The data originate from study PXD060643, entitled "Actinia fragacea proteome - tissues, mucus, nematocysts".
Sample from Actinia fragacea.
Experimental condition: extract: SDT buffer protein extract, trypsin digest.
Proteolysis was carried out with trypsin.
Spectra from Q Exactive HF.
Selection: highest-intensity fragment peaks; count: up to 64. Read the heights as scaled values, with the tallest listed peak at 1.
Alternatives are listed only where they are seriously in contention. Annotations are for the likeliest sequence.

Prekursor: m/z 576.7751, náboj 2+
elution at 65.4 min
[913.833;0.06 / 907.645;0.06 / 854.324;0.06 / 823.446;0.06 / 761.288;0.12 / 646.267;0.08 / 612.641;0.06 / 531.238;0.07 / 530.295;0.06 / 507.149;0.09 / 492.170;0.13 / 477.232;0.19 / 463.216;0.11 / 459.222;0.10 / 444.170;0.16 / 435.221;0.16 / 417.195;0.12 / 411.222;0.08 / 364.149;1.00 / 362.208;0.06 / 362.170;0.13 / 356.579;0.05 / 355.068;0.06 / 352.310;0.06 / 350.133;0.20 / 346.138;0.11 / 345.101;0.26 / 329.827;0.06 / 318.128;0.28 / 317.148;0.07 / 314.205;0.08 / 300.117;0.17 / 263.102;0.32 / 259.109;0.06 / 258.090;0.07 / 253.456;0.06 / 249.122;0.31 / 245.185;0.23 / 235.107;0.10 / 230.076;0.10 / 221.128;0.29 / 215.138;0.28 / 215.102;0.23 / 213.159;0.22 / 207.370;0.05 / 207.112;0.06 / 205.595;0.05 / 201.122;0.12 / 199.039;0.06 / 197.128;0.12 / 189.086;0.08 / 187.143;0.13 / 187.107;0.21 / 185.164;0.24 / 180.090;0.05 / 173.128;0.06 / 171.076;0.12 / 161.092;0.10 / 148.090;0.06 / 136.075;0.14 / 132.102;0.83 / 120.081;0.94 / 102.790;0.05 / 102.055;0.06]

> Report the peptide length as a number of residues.
Its length is 10 residues.

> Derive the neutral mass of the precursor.
1151.536 Da. Working: subtract the proton mass 1.00728 from the m/z, then multiply by 2.

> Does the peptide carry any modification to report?
No reportable modification.

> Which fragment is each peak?
102.055  imm(E)
120.081  imm(F)
132.102  y1
161.092  a2
171.076  b2-H2O
189.086  b2
245.185  y2
300.117  b3-H2O
318.128  b3
345.101  int(NDD)
417.195  b4
444.170  int(VNDD)
492.170  int(NDDF)
531.238  b5
646.267  b6
761.288  b7

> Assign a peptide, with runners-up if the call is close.
STEVNDDFII
Probability correct: 99%

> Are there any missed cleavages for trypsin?
Zero missed sites.